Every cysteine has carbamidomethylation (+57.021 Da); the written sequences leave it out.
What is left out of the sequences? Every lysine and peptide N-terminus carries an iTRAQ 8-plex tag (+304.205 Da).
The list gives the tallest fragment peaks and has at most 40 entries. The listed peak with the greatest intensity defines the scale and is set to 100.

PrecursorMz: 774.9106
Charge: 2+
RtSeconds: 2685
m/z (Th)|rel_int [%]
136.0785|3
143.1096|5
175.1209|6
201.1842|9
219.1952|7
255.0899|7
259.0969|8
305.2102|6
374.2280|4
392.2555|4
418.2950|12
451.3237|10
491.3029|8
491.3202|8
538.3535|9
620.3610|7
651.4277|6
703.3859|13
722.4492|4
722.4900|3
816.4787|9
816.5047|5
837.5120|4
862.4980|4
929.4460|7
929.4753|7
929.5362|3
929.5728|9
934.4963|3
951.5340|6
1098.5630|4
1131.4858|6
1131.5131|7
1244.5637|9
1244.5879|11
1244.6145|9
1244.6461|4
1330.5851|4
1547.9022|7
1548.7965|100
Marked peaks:
m/z 175.1209: y1
m/z 929.4460: y7
m/z 1131.5131: y9
m/z 418.2950: b1
m/z 620.3610: b3
m/z 1098.5630: b7
m/z 136.0785: imm. Y
Call: LSDAFMELYR (90%)
Modifications: only the fixed ones
Formula: C63[13C]7H109N16[15N]O20S
Theoretical neutral mass: 1547.7961 Da
Matched intensity: 13%
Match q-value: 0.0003
From protein: Eukaryotic translation initiation factor 3 subunit H (Ahy_Scaffold8g108563, A0A444WNH7)
Precursor neutral mass: 1547.807 Da

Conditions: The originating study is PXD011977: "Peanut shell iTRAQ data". Sampled organism(s): Arachis hypogaea. Sample details: run type: fraction series; material: shell; extract: high-pH reversed-phase peptide fraction; itraq channels: mixed treatment conditions. The digestion used trypsin. MS instrument: TripleTOF 5600.